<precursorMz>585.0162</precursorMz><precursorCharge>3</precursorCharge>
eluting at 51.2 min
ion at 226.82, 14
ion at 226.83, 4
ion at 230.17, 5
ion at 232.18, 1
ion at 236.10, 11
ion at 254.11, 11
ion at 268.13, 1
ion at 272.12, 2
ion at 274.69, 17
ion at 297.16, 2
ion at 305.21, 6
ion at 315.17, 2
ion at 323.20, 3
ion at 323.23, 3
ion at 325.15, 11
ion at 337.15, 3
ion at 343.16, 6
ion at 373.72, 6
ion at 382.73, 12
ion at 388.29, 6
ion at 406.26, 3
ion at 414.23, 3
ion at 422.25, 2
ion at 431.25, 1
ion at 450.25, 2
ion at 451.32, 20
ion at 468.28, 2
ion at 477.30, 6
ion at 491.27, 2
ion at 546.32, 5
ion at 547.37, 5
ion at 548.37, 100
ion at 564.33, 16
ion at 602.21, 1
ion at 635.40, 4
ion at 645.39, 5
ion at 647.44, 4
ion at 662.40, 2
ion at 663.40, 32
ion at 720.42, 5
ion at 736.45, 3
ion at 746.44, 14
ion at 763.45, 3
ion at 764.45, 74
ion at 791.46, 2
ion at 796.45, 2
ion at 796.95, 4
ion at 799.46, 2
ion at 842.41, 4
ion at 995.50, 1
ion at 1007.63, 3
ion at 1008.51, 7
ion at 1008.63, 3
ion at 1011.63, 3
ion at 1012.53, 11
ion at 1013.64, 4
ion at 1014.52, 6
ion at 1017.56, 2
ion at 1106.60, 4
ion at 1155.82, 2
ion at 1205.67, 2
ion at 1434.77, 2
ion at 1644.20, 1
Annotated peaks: 451.32 is y1 | 548.37 is y2 | 274.69 is y2++ | 647.44 is y3 | 406.26 is b1 | 477.30 is b2 | 564.33 is b3 | 663.40 is b4 | 764.45 is b5 | 1106.60 is b9 | 1205.67 is b10 | 546.32 is b3-H2O | 645.39 is b4-H2O | 746.44 is b5-H2O | 1017.56 is b8-H2O | 635.40 is a4 | 736.45 is a5 | 254.11 is int PSS-H2O | 272.12 is int PSS | 343.16 is int PSSA | 305.21 is cleaved tag
Suggested sequence: [TMTpro]-TASVTPSSAVPK[TMTpro] - almost certain
Elemental formula: C65[13C]14H135N15[15N]4O24; Calculated mass: 1752.0278 Da; Precursor error: -0.6 ppm; Explained intensity: 66%; Measured neutral mass: 1752.027 Da

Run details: The digestion used trypsin. Recorded on Orbitrap Fusion Lumos.